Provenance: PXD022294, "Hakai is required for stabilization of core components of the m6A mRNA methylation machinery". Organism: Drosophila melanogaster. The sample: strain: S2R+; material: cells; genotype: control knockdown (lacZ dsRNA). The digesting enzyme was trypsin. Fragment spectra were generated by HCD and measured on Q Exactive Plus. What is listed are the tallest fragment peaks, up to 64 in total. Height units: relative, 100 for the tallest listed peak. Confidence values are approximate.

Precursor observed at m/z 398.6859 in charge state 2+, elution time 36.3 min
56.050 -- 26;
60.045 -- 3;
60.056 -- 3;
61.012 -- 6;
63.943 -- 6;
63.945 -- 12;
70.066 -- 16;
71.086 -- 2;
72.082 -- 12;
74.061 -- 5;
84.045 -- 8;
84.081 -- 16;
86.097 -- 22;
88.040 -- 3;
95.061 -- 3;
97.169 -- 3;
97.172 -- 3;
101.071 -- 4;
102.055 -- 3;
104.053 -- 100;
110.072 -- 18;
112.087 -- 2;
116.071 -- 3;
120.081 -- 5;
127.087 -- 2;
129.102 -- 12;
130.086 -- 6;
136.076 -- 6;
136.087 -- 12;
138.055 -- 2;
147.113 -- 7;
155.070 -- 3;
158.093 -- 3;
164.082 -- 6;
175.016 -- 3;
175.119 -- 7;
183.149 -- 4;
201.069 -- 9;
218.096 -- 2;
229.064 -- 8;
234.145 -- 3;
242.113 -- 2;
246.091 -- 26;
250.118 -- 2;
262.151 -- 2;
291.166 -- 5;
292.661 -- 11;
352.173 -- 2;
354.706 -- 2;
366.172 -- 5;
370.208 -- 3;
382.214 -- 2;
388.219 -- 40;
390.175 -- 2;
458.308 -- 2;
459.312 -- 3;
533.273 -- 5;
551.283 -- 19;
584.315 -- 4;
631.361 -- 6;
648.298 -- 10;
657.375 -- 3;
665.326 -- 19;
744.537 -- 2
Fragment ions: 147.113 is y1+ +K; 234.145 is y2+ +S; 291.166 is y3+ +G; 388.219 is y4+ +P; 551.283 is y5+ +Y; 665.326 is y6+ +N; 246.091 is b2+ +MN; 129.102 is y1-H2O+; 130.086 is y1-NH3+; 370.208 is y4-H2O+; 533.273 is y5-H2O+; 648.298 is y6-NH3+; 229.064 is b2-NH3+; 218.096 is a2+; 390.175 is p-NH3++; 242.113 is int PGS; 60.045 is immonium S; 70.066 is immonium P; 84.081 is immonium K-NH3; 104.053 is immonium M; 136.076 is immonium Y
Possible sequences:
1. MNYPGSK, 99%
Modified residues: none; Elemental formula: C34H53N9O11S; Mass error: -1.6 ppm; Share of listed intensity explained: 56%; Species: Drosophila melanogaster; Stretches of unproven order: none